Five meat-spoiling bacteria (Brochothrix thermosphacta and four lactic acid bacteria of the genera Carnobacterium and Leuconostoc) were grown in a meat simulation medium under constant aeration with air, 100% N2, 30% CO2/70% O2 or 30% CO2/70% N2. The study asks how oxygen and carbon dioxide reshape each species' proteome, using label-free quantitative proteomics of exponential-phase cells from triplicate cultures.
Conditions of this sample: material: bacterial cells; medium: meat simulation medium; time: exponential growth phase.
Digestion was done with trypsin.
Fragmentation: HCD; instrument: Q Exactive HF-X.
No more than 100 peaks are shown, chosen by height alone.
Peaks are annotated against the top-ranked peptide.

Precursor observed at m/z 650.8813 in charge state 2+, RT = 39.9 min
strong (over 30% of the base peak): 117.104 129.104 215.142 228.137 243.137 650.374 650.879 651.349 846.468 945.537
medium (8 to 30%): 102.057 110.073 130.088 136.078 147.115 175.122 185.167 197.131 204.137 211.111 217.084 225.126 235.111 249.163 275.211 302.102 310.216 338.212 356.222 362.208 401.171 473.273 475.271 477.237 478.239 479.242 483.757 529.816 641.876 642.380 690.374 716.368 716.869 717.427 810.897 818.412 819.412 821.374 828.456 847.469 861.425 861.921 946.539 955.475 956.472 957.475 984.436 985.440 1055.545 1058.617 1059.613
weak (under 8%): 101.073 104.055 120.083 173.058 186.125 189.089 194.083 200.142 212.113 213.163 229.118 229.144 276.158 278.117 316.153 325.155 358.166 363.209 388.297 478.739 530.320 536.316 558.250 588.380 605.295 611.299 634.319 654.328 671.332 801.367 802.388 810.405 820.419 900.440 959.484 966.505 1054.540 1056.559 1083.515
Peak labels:
147.115  y1 +K
275.211  y2 +K
388.297  y3 +I
588.380  y5 +EA
717.427  y6 +E
846.468  y7 +E
945.537  y8 +V
473.273  y8++
1058.617  y9 +I
529.816  y9++
243.137  b2 +EL
356.222  b3 +I
129.104  y1-H2O
130.088  y1-NH3
828.456  y7-H2O
225.126  b2-H2O
338.212  b3-H2O
102.057  a1
215.142  a2
641.876  precursor-H2O++
650.879  precursor++
358.166  internal VEE
530.320  y9++ isotope
642.380  precursor-H2O++ isotope
847.469  y7 isotope
946.539  y8 isotope
1059.613  y9 isotope
Best candidate: ELIVEEEAIKK - 99%
PTMs: none; Molecular formula: C58H101N13O20; Precursor mass error: +15.0 ppm; Intensity explained: 42%; Source protein: Diadenylate cyclase (dacA, A0A2R7ZWJ5); Residues: 253-263; Taxon: Carnobacterium divergens